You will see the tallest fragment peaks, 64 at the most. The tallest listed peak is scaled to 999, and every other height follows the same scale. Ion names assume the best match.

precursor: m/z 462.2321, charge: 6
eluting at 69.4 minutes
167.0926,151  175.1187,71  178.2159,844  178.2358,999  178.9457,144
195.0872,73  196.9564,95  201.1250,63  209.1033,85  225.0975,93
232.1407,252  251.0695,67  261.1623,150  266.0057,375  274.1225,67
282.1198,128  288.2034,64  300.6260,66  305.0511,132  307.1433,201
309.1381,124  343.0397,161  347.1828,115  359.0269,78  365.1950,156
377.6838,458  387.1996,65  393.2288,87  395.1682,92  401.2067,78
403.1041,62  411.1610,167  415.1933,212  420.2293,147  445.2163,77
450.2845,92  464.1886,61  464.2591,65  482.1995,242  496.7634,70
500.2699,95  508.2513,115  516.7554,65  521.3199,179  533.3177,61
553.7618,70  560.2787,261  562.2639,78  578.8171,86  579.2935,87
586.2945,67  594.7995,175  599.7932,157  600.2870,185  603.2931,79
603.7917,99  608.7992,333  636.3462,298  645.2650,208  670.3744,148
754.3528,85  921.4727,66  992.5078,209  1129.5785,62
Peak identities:
450.2845  y(3) +FRK
521.3199  y(4) +A
261.1623  y(4)(2+)
636.3462  y(5) +D
921.4727  y(8) +DAV
992.5078  y(9) +A
496.7634  y(9)(2+)
1129.5785  y(10) +H
282.1198  b(3) +SGH
411.1610  b(4) +E
482.1995  b(5) +A
645.2650  b(6) +Y
464.1886  b(5)-H2O
Best match: SGHEAYIVSHNM[+15.9949]LLAHADAVDAFRK
Probability: 0.90
Could also be: none close
Mods: oxidation on M12 | Precursor error: -0.4 ppm | Share of listed intensity explained: 19% | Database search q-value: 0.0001 | Precursor neutral mass: 2767.349 Da

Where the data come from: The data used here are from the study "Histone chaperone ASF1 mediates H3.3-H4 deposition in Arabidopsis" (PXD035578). The sample was sourced from Arabidopsis thaliana. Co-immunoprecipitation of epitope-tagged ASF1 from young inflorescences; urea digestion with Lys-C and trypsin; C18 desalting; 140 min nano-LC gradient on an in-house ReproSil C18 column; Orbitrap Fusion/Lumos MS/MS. Sample conditions: strain: Col-0; method: IP-MS, 140 min gradient, Orbitrap. Digestion enzyme: trypsin. Fragmentation type: HCD.